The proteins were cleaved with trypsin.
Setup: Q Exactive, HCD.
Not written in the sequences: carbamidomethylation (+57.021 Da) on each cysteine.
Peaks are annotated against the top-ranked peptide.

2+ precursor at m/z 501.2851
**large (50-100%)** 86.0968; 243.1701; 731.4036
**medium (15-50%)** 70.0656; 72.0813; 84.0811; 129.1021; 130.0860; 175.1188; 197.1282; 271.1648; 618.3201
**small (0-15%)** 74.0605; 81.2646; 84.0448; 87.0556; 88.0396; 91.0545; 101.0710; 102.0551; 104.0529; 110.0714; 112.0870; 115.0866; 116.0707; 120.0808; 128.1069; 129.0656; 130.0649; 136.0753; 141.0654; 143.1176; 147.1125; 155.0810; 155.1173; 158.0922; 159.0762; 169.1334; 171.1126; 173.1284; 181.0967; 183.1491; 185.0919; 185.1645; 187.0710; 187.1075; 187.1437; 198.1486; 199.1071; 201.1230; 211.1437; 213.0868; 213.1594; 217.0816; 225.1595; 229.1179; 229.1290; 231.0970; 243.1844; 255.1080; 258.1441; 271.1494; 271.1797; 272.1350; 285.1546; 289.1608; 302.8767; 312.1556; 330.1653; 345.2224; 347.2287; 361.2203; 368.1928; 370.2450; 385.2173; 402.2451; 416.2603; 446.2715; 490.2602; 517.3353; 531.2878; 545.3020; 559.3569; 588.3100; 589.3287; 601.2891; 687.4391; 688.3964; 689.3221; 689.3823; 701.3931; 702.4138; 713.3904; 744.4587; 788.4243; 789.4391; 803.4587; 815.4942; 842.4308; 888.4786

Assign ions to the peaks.
147.11 is y1 +K | 347.23 is y3 +SI | 517.34 is y5 +GI | 687.44 is y7 +GL | 744.46 is y8 +G | 815.49 is y9 +A | 187.07 is b2 +AD | 129.10 is y1-18 | 130.09 is y1-17 | 243.17 is y2-17 | 159.08 is a2 | 258.14 is internal GIS | 285.15 is internal GGLG | 84.08 is imm(K-17) | 86.10 is imm(L/I) | 88.04 is imm(D)

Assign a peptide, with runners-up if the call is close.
{"ADAGGLGISIK": 0.99}
Another precursor seems to contribute: VLSIGDGIAR [z=2] - 175.12 is y1 | 213.16 is b2 | 416.26 is y4 | 531.29 is y5 | 588.31 is y6 | 701.39 is y7 | 788.42 is y8